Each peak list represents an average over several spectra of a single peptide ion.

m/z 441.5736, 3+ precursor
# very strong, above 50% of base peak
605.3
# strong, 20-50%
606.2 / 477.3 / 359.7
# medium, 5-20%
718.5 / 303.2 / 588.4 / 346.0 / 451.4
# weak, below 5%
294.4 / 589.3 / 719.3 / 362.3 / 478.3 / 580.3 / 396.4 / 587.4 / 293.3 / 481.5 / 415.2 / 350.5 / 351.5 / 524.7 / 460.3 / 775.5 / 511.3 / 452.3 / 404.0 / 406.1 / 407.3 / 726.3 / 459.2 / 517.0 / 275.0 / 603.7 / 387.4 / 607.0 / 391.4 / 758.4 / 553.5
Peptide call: HLVTPGIQDSQK (0.99)
Modified residues: none | Molecular formula: C57H95N17O19 | Theoretical neutral mass: 1321.6990 Da | Matched intensity: 73% | From protein: Multidrug resistance protein MdtA (mdtA, P76397) | Taxon: Escherichia coli | Stretches of unproven order: H1-T4, G6-I7, S10-K12
Annotation:
m/z 362.3: y3
m/z 477.3: y4
m/z 605.3: y5
m/z 775.5: y7
m/z 451.4: b4
m/z 481.5: b9(2+)
m/z 303.2: b6(2+) or y5(2+)
m/z 359.7: y6(2+) or b7(2+)
m/z 718.5: y6 or b7
m/z 452.3: b4 M+1
m/z 606.2: y5 M+1

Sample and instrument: The specimen is from Escherichia coli. Which fragmentation method? CID. Fragments were measured at unit resolution, so match them within 0.5 m/z.